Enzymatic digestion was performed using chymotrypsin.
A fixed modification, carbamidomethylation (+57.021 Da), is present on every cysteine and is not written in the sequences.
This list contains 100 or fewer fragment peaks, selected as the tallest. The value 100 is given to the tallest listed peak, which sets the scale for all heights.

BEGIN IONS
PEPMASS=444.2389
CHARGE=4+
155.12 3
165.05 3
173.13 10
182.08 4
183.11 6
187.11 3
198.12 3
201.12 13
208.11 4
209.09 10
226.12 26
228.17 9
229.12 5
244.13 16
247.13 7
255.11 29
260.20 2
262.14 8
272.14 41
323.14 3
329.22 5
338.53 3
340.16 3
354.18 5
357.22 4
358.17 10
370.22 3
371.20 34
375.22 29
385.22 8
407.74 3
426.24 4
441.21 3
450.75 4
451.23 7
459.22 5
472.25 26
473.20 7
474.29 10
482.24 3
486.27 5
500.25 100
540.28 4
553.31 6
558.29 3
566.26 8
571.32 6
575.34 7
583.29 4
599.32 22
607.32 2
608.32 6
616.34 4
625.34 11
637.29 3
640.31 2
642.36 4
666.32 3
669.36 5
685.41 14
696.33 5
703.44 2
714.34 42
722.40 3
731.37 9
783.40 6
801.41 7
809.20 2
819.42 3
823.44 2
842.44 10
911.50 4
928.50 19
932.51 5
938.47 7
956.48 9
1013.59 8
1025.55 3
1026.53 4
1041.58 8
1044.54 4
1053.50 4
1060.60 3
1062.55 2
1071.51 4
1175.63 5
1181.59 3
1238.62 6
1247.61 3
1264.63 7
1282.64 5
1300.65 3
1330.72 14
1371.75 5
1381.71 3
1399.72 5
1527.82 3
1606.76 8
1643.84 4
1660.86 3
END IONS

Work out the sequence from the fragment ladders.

Precursor neutral mass is 1772.926 Da (m/z 444.2389, charge state 4+).

With water plus a proton (19.018) as the starting point, the y ladder from the C-terminus reads:
y2 247.13: +228.11 = a gap consistent with D + L/I, or E + V, or M + P
y3 375.22: +128.09 = K
y4 474.29: +99.07 = V
y5 575.34: +101.05 = T
y6 703.44: +128.10 = K
y8 932.51: +229.07 = a gap consistent with D + N
y9 1060.60: +128.09 = K
y10 1175.63: +115.03 = D
Gap from the last y ion to MH+: 598.30 = a gap, left open

Take a proton (1.007) as the start and read the b series from the N-terminus:
b2 272.14: +271.13 = a gap consistent with D + R
b3 371.20: +99.06 = V
b4 500.25: +129.05 = E
b5 599.32: +99.07 = V
b6 714.34: +115.02 = D
b7 842.44: +128.10 = K
b8 956.48: +114.04 = N
b9 1071.51: +115.03 = D
b11 1300.65: +229.14 = a gap consistent with K + T
b12 1399.72: +99.07 = V
b13 1527.82: +128.10 = K
Gap between the last b ion and the whole peptide (MH+, less water): 228.10 = a gap consistent with D + L/I, or E + V, or M + P, or N + N

Putting the steps together: (271.13 Da)VEVDKNDKTVK(228.11 Da). This is not a full sequence.

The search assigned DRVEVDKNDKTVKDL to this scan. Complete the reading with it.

271.13 Da is DR, whose residues add up to 271.128.
228.11 Da is DL, whose residues add up to 228.111.
Total: 1772.927 Da calculated, 1772.926 Da from the precursor.

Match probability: 99%
Annotation:
247.13 y2
375.22 y3
474.29 y4
575.34 y5
703.44 y6
932.51 y8
1060.60 y9
1175.63 y10
272.14 b2
371.20 b3
500.25 b4
599.32 b5
714.34 b6
842.44 b7
956.48 b8
1071.51 b9
1300.65 b11
1399.72 b12
1527.82 b13
229.12 y2-H2O
255.11 b2-NH3
354.18 b3-NH3
482.24 b4-H2O
696.33 b6-H2O
938.47 b8-H2O
1053.50 b9-H2O
1181.59 b10-H2O
1282.64 b11-H2O
1381.71 b12-H2O
472.25 a4
571.32 a5
173.13 int(TV-CO)
183.11 int(TV-H2O)
201.12 int(TV)
228.17 int(VK)
244.13 int(DK)
329.22 int(KTV)
358.17 int(DKN)
385.22 int(RVE)
459.22 int(NDKT)
473.20 int(DKND)
486.27 int(KNDK)